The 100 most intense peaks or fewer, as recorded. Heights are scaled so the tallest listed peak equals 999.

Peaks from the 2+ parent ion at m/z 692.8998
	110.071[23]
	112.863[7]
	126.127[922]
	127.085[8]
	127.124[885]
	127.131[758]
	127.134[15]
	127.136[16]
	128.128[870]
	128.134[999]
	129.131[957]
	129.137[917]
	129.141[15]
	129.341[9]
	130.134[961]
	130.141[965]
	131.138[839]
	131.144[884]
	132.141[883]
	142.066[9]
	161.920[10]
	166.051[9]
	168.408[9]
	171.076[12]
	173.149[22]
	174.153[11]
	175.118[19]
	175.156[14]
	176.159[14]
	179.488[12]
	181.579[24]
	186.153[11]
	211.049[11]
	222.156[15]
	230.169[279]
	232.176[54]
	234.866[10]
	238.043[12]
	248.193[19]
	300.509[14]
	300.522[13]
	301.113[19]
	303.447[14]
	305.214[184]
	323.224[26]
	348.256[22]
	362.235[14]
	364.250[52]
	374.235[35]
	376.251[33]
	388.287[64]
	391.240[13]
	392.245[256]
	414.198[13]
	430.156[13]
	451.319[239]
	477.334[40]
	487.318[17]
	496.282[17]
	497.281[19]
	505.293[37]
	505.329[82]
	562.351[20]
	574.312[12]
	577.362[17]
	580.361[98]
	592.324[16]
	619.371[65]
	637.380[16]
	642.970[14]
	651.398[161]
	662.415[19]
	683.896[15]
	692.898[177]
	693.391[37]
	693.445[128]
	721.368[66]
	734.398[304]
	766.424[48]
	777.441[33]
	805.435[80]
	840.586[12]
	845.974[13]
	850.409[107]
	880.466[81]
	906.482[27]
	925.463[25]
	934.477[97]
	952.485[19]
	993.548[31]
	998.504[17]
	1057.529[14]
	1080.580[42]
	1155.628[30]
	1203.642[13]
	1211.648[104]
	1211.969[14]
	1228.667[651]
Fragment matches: 451.319 [y1 +K[+304.2071]] | 580.361 [y2 +E] | 651.398 [y3 +A] | 766.424 [y4 +N[+0.9840]] | 880.466 [y5 +N] | 993.548 [y6 +I] | 497.281 [y6++] | 392.245 [b1 +[+304.2071]-S] | 505.329 [b2 +I] | 619.371 [b3 +N] | 734.398 [b4 +N[+0.9840]] | 805.435 [b5 +A] | 934.477 [b6 +E] | 562.351 [y2-H2O] | 487.318 [b2-H2O] | 364.250 [a1] | 477.334 [a2] | 777.441 [a5] | 906.482 [a6] | 683.896 [parent-H2O++] | 692.898 [parent++] | 301.113 [NN[+0.9840]A internal] | 414.198 [INN[+0.9840]A internal] | 430.156 [NN[+0.9840]AE internal] | 305.214 [whole tag] | 126.127 [reporter] | 127.124 [reporter] | 127.131 [reporter] | 127.134 [reporter] | 127.136 [reporter] | 128.128 [reporter] | 128.134 [reporter] | 129.131 [reporter] | 129.137 [reporter] | 129.141 [reporter] | 130.134 [reporter] | 130.141 [reporter] | 131.138 [reporter] | 131.144 [reporter] | 132.141 [reporter]
ID: [+304.2071]-SINN[+0.9840]AEK[+304.2071]
Conf.: very strong
Competing matches: none close
PTMs: a TMTpro tag on the N-terminus, deamidation on N4 and a TMTpro tag on K7
Formula: C47[13C]14H103N11[15N]4O20
Error: -0.3 ppm
Explained intensity: 85%
Source protein: Small ribosomal subunit protein uS8 (Rps15a, P62245)
Residues: 13-19
Organism: Mus musculus
Observed mass: 1383.785 Da
Residues whose order the peaks leave open: none

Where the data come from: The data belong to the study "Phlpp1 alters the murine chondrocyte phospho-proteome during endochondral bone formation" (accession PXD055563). Organism(s): Mus musculus. enzyme=trypsin. The instrument used was Orbitrap Fusion Lumos.